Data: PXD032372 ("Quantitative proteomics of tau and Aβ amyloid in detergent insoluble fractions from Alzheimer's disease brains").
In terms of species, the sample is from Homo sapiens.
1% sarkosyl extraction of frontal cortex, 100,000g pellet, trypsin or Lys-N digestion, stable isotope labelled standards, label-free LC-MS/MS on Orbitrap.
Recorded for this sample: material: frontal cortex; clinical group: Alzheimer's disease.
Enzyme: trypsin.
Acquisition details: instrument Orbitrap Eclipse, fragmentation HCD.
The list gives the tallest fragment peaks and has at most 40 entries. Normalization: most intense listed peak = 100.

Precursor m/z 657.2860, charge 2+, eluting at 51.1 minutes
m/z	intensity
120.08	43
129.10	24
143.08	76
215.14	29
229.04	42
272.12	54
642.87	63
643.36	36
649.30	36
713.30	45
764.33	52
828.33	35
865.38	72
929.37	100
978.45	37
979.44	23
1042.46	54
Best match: AAELTDEDFM[+15.9949]R (confidence 99%)
Modified residues: oxidation on M10
Formula: C54H84N14O22S
Error: -2.3 ppm
Cleavages seen: 5 of 10
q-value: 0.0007
Measured neutral mass: 1312.557 Da
Order not shown by the fragments: E7-R11
Annotated peaks:
mz,ion
120.08,imm. F
143.08,b2
215.14,int LT
272.12,b3
649.30,y5-CH4SO
713.30,y5
828.33,y6
929.37,y7
978.45,y8-CH4SO
1042.46,y8